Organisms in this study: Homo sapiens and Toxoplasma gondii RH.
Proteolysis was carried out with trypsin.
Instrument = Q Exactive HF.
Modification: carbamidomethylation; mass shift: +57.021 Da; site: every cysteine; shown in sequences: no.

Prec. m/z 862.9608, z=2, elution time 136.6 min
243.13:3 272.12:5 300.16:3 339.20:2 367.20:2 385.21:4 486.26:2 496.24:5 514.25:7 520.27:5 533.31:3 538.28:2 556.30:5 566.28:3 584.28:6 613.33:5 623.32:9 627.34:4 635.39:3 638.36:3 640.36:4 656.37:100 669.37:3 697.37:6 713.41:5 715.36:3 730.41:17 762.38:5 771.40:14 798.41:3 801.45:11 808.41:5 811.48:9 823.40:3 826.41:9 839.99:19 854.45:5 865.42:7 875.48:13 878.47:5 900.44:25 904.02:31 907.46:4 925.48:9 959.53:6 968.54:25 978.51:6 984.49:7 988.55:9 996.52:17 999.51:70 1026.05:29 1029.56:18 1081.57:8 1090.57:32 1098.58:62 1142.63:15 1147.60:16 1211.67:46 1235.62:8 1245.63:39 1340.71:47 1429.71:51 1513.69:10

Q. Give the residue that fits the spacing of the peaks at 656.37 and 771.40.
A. Difference 115.03, in line with aspartate (D) (residue mass 115.03).

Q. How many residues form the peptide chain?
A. Its length is 16 residues.

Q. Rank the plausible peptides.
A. EAAIELVVEDPSTPVR
How sure: confident
Lower-ranked matches: nothing close

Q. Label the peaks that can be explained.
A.
mz,ion
656.37,y6
771.40,y7
900.44,y8
999.51,y9
1098.58,y10
1211.67,y11
1340.71,y12
272.12,b3
385.21,b4
514.25,b5
627.34,b6
638.36,y6-H2O
367.20,b4-H2O
496.24,b5-H2O
1235.62,b12-H2O
243.13,internal IE